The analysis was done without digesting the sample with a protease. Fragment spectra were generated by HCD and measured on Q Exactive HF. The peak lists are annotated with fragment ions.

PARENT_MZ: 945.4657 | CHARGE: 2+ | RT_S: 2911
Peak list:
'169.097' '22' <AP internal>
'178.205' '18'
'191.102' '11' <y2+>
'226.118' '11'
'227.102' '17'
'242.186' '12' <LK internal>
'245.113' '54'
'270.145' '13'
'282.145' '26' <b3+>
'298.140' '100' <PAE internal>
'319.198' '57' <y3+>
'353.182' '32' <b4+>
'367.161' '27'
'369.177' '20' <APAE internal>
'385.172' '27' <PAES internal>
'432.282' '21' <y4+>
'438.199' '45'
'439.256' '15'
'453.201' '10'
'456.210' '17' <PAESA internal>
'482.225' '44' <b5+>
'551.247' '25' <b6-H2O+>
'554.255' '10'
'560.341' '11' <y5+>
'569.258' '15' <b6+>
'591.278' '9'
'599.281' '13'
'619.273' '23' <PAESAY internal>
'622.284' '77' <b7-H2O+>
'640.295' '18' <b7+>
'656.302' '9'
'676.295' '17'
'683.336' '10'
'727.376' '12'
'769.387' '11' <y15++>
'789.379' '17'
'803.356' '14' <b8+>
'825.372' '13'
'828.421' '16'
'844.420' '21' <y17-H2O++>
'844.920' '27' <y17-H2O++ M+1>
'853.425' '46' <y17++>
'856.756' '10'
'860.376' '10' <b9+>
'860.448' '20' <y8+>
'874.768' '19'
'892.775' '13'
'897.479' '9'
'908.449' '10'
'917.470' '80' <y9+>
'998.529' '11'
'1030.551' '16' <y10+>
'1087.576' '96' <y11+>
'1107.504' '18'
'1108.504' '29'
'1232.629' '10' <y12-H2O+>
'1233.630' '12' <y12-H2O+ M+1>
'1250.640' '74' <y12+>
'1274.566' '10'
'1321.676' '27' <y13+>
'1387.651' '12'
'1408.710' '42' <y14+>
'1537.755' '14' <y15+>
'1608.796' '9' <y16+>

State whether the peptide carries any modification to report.
Yes, this peptide has acetylation on the N-terminus.

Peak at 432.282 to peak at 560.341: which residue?
A residue mass of 128.059, that of glutamine (Q), matches the observed gap of 128.059.

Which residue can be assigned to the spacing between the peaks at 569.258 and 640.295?
That is a gap of 71.037, so it matches alanine (A) (residue mass 71.037).

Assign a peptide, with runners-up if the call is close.
[Acetyl]-AAPAESAYGLGGNEQLKTA
Estimated confidence: 99%

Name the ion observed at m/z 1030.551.
For m/z 1030.551, the assignment is y10+: the last 10 residues (LGGNEQLKTA), charge 1+.

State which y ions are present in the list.
y2, y3, y4, y5, y8, y9, y10, y11, y12, y13, y14, y15, y16 and y17.

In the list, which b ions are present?
b3, b4, b5, b6, b7, b8 and b9.

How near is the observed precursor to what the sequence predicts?
Error in ppm: +0.1 (calculated m/z 945.4656).